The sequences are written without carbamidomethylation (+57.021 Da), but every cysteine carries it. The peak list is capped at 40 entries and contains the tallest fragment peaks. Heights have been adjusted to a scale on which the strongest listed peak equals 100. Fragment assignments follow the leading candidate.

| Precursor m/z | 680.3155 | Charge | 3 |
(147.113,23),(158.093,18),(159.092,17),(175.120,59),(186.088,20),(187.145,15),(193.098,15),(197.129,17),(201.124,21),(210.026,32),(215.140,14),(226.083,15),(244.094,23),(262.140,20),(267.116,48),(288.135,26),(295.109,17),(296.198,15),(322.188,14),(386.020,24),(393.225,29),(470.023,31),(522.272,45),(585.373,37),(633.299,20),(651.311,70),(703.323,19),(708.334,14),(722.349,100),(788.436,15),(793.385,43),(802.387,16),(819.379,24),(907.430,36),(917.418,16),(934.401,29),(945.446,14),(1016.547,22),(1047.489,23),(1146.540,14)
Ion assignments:
175.120 → y1
322.188 → y2
393.225 → y3
522.272 → y4
651.311 → y5
722.349 → y6
793.385 → y7
907.430 → y8
295.109 → b2
703.323 → b6
802.387 → b7
917.418 → b8
158.093 → y1-NH3
633.299 → y5-H2O
1047.489 → y10-H2O
945.446 → y18-H2O++
267.116 → a2
186.088 → AN internal
201.124 → LS internal
Peptide: MYLSHAVDGSANAAEEAFR, probability 99%
Formula: C87H131N25O30S; Mass error: +1.6 ppm; Explained intensity: 59%; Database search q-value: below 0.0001; From protein: TB2/DP1, HVA22 domain-containing protein (BN1205_009445, A0A125YSH9); Location: 133-151; Observed mass: 2037.925 Da; Order not fixed by the main ion series: M1-Y2, L3-A6, G9-A11

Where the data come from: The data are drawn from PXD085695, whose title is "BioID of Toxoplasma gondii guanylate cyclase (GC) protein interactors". This sample is of Toxoplasma gondii RH origin. Recorded for this sample: strain: RH; material: tachyzoites (purified from human foreskin fibroblasts); treatment: biotin 160 µM; time: 18 h; medium: D10 medium on human foreskin fibroblasts; extract: streptavidin pull-down of biotinylated proteins, on-bead trypsin digest. The enzyme used for digestion was trypsin. The peptides were measured on Q Exactive.